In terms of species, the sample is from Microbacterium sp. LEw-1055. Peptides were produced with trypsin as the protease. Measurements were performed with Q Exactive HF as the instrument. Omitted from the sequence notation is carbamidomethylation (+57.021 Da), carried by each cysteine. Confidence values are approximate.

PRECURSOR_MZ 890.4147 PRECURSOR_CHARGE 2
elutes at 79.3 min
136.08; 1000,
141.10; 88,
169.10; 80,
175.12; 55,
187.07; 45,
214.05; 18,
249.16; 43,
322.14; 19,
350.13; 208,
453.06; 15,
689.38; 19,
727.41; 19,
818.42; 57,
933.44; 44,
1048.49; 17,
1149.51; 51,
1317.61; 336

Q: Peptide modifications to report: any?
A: No modification to report.

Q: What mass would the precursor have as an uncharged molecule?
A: It comes to 1778.815 Da, via (m/z − 1.00728) × 2.

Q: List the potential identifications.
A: ADYIPATDDEAMQALR (0.99)

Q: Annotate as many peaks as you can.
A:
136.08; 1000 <immonium Y>,
141.10; 88 <internal PA-CO>,
169.10; 80 <internal PA>,
175.12; 55 <y1>,
187.07; 45 <b2>,
214.05; 18 <unassigned>,
249.16; 43 <unassigned>,
322.14; 19 <a3>,
350.13; 208 <b3>,
453.06; 15 <unassigned>,
689.38; 19 <y6>,
727.41; 19 <unassigned>,
818.42; 57 <y7>,
933.44; 44 <y8>,
1048.49; 17 <y9>,
1149.51; 51 <y10>,
1317.61; 336 <y12>

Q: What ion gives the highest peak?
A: Peak m/z 136.08 -> immonium Y: the immonium ion of tyrosine.